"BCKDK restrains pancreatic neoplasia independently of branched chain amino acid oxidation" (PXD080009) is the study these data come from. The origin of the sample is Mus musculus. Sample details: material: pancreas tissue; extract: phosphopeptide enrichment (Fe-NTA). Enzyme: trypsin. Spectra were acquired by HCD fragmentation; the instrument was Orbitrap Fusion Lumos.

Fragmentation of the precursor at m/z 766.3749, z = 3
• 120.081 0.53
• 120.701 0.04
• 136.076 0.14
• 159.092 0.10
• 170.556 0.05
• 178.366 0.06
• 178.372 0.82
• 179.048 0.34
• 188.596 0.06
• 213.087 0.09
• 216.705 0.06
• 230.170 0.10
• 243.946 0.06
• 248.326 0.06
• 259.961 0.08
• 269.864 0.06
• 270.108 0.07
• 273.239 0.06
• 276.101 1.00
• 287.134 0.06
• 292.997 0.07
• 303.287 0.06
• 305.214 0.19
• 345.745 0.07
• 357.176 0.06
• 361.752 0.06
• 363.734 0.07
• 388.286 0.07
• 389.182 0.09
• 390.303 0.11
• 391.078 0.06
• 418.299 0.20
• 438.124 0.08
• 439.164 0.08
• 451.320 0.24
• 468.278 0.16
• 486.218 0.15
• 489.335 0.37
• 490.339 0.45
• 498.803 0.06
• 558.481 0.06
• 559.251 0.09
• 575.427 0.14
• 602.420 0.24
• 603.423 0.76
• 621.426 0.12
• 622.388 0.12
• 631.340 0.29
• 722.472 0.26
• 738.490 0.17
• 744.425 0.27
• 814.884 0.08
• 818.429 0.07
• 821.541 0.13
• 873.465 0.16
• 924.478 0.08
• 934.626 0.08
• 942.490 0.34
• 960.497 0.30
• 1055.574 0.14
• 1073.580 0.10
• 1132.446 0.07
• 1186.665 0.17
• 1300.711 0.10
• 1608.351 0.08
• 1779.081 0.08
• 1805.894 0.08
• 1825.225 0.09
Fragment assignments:
y1	179.048
y2	276.101
y3	439.164
b1	468.278
b2	631.340
b3	744.425
b4	873.465
b5	960.497
b6	1073.580
b7	1186.665
b8	1300.711
b5-H2O	942.490
b6-H2O	1055.574
int(PDG)	270.108
int(PDGFAA)	559.251
F immonium	120.081
Y immonium	136.076
tag ion	305.214
Possible peptides:
* (+304.21)-YYLESILNPDGFAAYPC(+57.02)	confident
PTMs: a TMTpro tag on the N-terminus and carbamidomethylation on C17
Elemental formula: C101[13C]7H154N20[15N]2O31S
Theoretical neutral mass: 2296.1047 Da
Matched intensity: 40%
Cleavages seen: 11 of 16
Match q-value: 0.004
Source protein: Inactive pancreatic lipase-related protein 1 (Pnliprp1, Q5BKQ4)
Protein positions: 287-303
Organism: Mus musculus
Neutral mass: 2296.103 Da
Order not shown by the fragments: P9-A14